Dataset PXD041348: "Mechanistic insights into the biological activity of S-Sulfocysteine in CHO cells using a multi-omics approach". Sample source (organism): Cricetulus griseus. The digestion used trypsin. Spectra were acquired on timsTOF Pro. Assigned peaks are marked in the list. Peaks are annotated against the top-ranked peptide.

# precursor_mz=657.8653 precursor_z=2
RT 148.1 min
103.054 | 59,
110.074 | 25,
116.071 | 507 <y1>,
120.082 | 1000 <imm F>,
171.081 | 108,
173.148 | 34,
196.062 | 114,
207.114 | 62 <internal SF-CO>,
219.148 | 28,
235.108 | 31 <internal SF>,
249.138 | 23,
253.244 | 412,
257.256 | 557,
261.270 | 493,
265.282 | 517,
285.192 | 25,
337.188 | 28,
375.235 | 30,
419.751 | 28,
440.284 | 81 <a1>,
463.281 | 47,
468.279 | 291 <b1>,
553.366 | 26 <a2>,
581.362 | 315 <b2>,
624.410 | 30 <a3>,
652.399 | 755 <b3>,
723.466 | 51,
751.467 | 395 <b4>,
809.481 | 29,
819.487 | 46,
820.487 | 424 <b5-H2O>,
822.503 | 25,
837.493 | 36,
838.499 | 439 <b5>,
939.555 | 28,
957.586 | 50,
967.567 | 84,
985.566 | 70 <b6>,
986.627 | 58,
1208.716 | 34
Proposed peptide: (+304.21)-YIAVSFVDP (99%)
Mods: a TMTpro tag on the N-terminus; Formula: C57[13C]7H96N10[15N]2O17; Error: -2.4 ppm; Matched intensity: 60%; Cleavages seen: 7 of 8; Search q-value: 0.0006; From protein: Procollagen-lysine,2-oxoglutarate 5-dioxygenase 1 (Plod1, A0A9J7GPM7); Protein positions: 726-734; Order not shown by the fragments: V7-D8